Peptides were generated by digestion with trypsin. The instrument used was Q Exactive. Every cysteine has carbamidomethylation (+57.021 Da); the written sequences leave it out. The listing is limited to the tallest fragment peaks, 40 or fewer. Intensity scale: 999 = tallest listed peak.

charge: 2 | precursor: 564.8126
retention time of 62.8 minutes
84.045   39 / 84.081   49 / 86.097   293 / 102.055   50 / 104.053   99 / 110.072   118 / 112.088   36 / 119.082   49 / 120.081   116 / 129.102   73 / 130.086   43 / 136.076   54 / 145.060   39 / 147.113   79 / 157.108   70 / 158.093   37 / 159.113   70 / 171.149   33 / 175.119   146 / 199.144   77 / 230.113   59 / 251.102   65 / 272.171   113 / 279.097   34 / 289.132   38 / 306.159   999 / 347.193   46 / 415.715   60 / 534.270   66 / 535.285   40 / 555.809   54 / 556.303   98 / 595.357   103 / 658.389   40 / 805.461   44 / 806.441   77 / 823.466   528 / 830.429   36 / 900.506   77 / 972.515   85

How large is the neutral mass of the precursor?
Evaluating 2 × (m/z − 1.00728) gives 1127.611 Da.

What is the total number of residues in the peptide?
9 amino acid residues.

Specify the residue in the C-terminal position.
R = arginine.

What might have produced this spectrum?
{"RPLLDLDMR": "firm"}

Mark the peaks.
mz,ion
86.097,immonium L/I
104.053,immonium M
112.088,immonium R-NH3
157.108,y1-H2O
158.093,y1-NH3
175.119,y1
289.132,y2-NH3
306.159,y2
534.270,y4
555.809,precursor-H2O(2+)
556.303,precursor-NH3(2+)
595.357,b5
805.461,b7-H2O
806.441,b7-NH3
823.466,b7
972.515,y8

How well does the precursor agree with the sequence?
The error is -1.3 ppm relative to the theoretical m/z of 564.8133.

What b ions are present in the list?
b5 and b7.

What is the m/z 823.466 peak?
Assignment for m/z 823.466: b7, i.e. the first 7 residues (RPLLDLD), charge 1+.

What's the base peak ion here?
What appears at m/z 306.159 is y2, namely the last 2 residues (MR), charge 1+.